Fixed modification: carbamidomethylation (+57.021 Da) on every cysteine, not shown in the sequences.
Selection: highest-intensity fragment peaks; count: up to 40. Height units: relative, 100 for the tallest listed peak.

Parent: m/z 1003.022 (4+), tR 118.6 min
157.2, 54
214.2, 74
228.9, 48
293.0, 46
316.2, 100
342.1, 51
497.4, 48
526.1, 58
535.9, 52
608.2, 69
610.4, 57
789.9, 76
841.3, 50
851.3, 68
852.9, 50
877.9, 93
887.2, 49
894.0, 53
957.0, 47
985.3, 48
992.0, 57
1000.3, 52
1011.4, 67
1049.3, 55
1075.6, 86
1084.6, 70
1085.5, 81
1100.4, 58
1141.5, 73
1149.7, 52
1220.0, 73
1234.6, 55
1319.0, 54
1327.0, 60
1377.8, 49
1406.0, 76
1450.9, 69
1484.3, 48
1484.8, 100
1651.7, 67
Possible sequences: unidentified
Precursor neutral mass: 4008.059 Da

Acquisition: Proteins were subjected to digestion with trypsin. Ion dissociation was performed by HCD. Fragment masses are of low resolution, good to about 0.5 m/z.